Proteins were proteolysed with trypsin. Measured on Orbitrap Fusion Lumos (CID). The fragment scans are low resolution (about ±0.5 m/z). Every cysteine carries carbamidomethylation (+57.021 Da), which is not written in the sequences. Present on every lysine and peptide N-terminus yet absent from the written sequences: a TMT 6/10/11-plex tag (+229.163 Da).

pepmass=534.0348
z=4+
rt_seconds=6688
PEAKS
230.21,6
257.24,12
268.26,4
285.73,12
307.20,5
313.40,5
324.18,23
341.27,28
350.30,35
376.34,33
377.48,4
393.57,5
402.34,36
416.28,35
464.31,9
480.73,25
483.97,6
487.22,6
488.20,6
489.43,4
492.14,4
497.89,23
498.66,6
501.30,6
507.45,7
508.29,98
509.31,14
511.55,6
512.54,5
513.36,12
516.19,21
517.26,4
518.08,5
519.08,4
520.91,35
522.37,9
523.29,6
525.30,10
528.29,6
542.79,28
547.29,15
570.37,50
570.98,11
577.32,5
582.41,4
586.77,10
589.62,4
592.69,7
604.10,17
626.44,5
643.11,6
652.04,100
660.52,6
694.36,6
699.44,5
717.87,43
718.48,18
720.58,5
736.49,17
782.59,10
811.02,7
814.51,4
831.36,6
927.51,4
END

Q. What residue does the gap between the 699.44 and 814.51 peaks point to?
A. The peaks are 115.07 apart, matching aspartate (D) with residue mass 115.03.

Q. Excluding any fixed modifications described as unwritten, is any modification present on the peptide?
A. No, nothing to report.

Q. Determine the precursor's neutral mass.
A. The expression (m/z − 1.00728) × 4 evaluates to 2132.110 Da.

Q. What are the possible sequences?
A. YDWHYVILDEGHK
Conf.: almost certain

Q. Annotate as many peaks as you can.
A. 257.24 (y2^2), 285.73 (y3^2), 350.30 (y4^2), 376.34 (y1), 377.48 (y1 isotope), 416.28 (b4^2), 464.31 (y6^2), 480.73 (y10^3), 497.89 (b5^2), 508.29 (b2), 509.31 (b2 isotope), 513.36 (y2), 520.91 (y7^2), 542.79 (y11^3), 547.29 (b6^2), 570.37 (y3), 586.77 (b12^3), 604.10 (b7^2), 652.04 (y9^2), 660.52 (b8^2), 694.36 (b3), 699.44 (y4), 717.87 (b9^2), 720.58 (y10^2), 782.59 (b10^2), 811.02 (b11^2), 814.51 (y5), 831.36 (b4), 927.51 (y6)